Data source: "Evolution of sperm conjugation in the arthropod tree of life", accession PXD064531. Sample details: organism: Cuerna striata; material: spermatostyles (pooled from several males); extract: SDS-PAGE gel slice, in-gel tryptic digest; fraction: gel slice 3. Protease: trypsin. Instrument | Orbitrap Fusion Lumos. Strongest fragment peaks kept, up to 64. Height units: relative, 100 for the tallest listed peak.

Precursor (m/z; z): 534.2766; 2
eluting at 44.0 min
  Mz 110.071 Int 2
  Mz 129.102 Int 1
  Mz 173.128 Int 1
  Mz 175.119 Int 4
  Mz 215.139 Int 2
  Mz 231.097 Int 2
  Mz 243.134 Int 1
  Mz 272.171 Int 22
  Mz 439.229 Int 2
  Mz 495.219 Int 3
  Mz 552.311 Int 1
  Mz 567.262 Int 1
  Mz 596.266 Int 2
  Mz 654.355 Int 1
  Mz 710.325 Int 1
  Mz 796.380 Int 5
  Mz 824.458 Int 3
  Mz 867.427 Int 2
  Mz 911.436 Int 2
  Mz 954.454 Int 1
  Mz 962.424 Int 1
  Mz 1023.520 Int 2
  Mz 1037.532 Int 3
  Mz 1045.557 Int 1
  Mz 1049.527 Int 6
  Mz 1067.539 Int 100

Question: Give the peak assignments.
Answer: 1067.539 = precursor | 272.171 = y2 | 796.380 = b7 | 175.119 = y1 | 495.219 = internal-HLED | 867.427 = y7 | 110.071 = imm(H) | 439.229 = b4 | 173.128 = a2 | 552.311 = b5

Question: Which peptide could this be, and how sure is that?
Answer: SLTHLEDPR 99%

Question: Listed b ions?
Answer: b4, b5 and b7.

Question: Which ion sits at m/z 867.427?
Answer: The peak at m/z 867.427 is y7: the last 7 residues (THLEDPR), charge 1+.

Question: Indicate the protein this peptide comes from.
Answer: Uncharacterized protein (g.16932, A0A1B6FA21, Cuerna arida), residues 75 to 83.